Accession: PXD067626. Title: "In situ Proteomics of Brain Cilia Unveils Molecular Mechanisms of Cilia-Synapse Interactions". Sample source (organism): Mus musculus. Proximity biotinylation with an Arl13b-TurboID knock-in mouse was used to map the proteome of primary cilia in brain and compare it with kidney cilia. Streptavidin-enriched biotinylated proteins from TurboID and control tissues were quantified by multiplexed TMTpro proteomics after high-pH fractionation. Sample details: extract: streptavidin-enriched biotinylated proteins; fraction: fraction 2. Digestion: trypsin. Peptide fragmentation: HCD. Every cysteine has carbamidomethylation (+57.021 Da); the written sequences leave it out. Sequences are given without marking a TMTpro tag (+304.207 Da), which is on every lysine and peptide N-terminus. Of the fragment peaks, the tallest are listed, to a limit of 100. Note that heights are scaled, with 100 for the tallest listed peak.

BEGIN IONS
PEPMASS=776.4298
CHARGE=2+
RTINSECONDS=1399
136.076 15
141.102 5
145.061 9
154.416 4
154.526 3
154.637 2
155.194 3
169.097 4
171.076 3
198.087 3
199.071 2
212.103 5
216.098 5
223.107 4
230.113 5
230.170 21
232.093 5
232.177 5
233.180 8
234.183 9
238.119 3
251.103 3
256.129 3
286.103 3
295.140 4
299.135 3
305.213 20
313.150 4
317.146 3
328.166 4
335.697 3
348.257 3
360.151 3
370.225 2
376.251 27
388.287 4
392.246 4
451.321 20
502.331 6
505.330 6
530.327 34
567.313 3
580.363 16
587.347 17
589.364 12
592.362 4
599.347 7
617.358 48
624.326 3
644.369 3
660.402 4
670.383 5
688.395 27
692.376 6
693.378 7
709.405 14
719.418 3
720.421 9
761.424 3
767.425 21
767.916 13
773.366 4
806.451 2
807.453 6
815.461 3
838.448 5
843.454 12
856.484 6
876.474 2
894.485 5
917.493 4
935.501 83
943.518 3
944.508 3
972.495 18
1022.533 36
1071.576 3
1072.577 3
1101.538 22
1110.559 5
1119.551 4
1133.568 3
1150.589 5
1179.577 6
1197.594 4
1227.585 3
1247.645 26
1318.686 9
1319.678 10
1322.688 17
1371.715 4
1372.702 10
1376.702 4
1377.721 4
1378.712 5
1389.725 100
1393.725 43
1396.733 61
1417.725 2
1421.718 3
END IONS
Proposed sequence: PQSPEEEK
Chance of being right: 99%
Modifications: only the fixed ones
Molecular formula: C55[13C]14H112N12[15N]4O23
Monoisotopic mass: 1550.8437 Da
Intensity explained: 40%
Bonds covered: 7 of 7
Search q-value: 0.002
Organism: Mus musculus
Precursor neutral mass: 1550.845 Da
Order taken from the database: none
Fragment assignments: 295.14 -> internal-QSP-H2O | 305.21 -> tag ion | 313.15 -> internal-QSP | 451.32 -> y1 | 502.33 -> a2 | 530.33 -> b2 | 580.36 -> y2 | 589.36 -> a3 | 599.35 -> b3-H2O | 617.36 -> b3 | 692.38 -> y3-NH3 | 709.41 -> y3 | 767.43 -> prec-H2O²⁺ | 767.92 -> prec-NH3²⁺ | 815.46 -> a5 | 838.45 -> y4 | 843.45 -> b5 | 917.49 -> y5-H2O | 935.50 -> y5 | 972.50 -> b6 | 1022.53 -> y6 | 1101.54 -> b7 | 1133.57 -> y7-NH3 | 1150.59 -> y7